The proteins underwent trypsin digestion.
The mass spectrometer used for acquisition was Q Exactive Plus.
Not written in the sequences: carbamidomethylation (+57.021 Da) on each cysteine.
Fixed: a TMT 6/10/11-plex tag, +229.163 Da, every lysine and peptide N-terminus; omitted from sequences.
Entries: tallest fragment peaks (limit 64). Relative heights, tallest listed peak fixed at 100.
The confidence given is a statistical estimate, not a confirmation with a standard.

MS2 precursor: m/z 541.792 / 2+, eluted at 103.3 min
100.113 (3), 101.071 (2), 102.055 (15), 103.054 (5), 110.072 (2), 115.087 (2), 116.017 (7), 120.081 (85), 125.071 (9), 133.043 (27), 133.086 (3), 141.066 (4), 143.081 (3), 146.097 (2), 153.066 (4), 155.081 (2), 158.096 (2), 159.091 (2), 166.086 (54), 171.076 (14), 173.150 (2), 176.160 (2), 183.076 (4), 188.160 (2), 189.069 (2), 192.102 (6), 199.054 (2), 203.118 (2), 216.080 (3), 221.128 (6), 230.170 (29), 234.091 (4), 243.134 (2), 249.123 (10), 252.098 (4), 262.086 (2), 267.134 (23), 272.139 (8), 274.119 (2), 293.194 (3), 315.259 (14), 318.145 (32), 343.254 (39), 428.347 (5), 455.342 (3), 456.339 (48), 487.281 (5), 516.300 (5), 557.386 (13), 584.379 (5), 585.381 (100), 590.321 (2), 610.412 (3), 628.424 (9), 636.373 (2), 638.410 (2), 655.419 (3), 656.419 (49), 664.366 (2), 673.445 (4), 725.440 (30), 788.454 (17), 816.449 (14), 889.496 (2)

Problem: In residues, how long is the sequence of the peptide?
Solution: Its length is 7 residues.

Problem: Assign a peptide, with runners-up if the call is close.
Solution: LLEACTF
Match confidence: confident, 98%
Next best: none

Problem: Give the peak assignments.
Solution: 585.38 -> b3, 120.08 -> imm. F, 166.09 -> y1, 656.42 -> b4, 456.34 -> b2, 343.25 -> b1, 230.17 -> cleaved tag, 133.04 -> imm. C(cam), 267.13 -> y2, 788.45 -> a5, 102.06 -> imm. E, 315.26 -> a1, 816.45 -> b5, 557.39 -> a3, 249.12 -> y2-H2O, 628.42 -> a4, 428.35 -> a2, 234.09 -> internal-CT-CO, 262.09 -> internal-CT, 638.41 -> b4-H2O, 243.13 -> internal-LE

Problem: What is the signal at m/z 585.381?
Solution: The peak at m/z 585.381 is b3: the first 3 residues (LLE), charge 1+.

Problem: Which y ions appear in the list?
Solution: y1 and y2.

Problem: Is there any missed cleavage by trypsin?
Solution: No missed cleavages.